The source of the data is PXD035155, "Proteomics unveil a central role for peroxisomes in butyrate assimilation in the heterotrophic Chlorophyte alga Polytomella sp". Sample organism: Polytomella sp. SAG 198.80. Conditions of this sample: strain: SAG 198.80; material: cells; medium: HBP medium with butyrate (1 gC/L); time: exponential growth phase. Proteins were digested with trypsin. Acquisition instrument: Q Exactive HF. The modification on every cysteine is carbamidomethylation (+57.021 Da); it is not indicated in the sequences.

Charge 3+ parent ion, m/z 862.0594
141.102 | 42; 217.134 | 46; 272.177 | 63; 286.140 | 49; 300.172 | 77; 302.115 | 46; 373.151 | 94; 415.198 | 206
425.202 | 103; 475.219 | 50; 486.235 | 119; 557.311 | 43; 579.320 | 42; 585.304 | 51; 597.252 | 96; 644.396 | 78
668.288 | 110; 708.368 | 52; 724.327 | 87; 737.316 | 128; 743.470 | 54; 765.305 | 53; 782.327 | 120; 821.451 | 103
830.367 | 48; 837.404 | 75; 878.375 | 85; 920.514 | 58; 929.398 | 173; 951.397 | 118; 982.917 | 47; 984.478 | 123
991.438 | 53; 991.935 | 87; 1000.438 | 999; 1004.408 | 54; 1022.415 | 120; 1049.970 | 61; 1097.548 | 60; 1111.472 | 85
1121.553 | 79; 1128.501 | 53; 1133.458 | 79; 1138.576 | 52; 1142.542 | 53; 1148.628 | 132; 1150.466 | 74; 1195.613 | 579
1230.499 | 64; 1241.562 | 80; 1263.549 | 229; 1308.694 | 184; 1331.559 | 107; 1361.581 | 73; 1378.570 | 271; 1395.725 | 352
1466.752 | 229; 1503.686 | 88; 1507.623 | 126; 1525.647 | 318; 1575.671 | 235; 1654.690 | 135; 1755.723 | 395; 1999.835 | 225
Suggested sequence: LWDAVPFTEFDLQAFNAGDYDK, carrying a sodium ion in place of a proton (+21.982 Da) at an undetermined site [fairly high]
Protein match: Alpha-1,4 glucan phosphorylase (PPAR00522_LOCUS10682, A0A7S0V133)
Residues: 283-304
Observed mass: 2583.156 Da
Identified fragments: 1000.438 y9, 1755.723 y15, 1525.647 y13, 1378.570 y12, 1999.835 y17, 415.198 b3, 929.398 y8, 1654.690 y14, 1507.623 y13-H2O, 782.327 y7, 486.235 b4, 668.288 y6, 425.202 y3, 597.252 y5, 373.151 internal WDA, 991.935 y17-NH3^2, 878.375 y15^2, 1111.472 y10-NH3, 1241.562 y11, 300.172 b2, 1361.581 y12-NH3, 272.177 a2, 1049.970 y18^2, 991.438 y17-H2O^2, 765.305 y7-NH3, 1128.501 y10, 585.304 b5, 475.219 internal PFTE, 286.140 internal DAV, 302.115 internal WD, 557.311 a5